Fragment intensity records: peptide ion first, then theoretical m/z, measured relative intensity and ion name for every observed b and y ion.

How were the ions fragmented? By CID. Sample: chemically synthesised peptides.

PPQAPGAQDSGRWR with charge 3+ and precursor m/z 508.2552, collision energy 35
175.119 3 y1
181.103 1 y2 2+
195.113 3 b2
259.153 1 y3 2+
287.664 1 y4 2+
323.171 9 b3
331.180 67 y5 2+
361.198 4 y2
388.694 3 y6 2+
394.208 11 b4
452.723 4 y7 2+
488.241 5 y8 2+
491.261 4 b5
516.752 8 y9 2+
517.299 8 y3
548.283 5 b6
565.279 83 y10 2+
574.321 1 y4
581.784 4 b12 2+
600.797 76 y11 2+
619.320 5 b7
661.353 10 y5
664.826 49 y12 2+
674.823 4 b13 2+
713.353 100 y13 2+
747.378 2 b8
776.380 2 y6
862.405 21 b9
904.438 1 y7
949.437 1 b10
975.476 1 y8
1006.459 1 b11
1129.550 1 y10

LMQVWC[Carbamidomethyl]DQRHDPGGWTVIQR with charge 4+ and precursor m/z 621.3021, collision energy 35
175.119 1 y1
208.634 3 y3 2+
245.132 15 b2
258.169 9 y4 2+
303.178 14 y2
308.692 11 y5 2+
373.190 11 b3
401.732 1 y6 2+
416.262 100 y3
430.243 2 y7 2+
472.259 7 b4
474.585 1 y12 3+
490.552 5 b11 3+
507.280 23 y9 2+
515.330 50 y4
517.271 8 y13 3+
522.903 1 b12 3+
555.613 15 y14 3+
564.793 5 y10 2+
609.281 11 b9 2+
616.378 14 y5
622.944 1 b15 3+
658.338 2 b5
670.983 13 y16 3+
689.649 16 b17 3+
704.006 46 y17 3+
711.373 2 y12 2+
735.324 41 b11 2+
746.692 79 y18 3+
770.030 5 b19 3+
775.403 2 y13 2+
783.851 2 b12 2+
802.457 2 y6
812.361 12 b13 2+
818.369 4 b6
832.916 2 y14 2+
840.872 19 b14 2+
859.478 2 y7
912.932 2 y15 2+
916.500 1 y8
933.912 53 b15 2+
984.436 59 b16 2+
1005.971 1 y16 2+
1013.553 5 y9
1055.505 1 y17 2+
1061.454 1 b8
1128.580 1 y10
1354.614 1 b10

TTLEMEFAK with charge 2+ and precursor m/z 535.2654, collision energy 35
203.103 19 b2
218.150 1 y2
313.154 1 y5 2+
316.187 2 b3
365.218 6 y3
434.218 20 y7 2+
445.229 9 b4
484.742 4 y8 2+
494.261 8 y4
576.270 4 b5
625.301 22 y5
705.312 3 b6
754.344 38 y6
852.381 2 b7
867.428 100 y7
923.418 4 b8
968.476 2 y8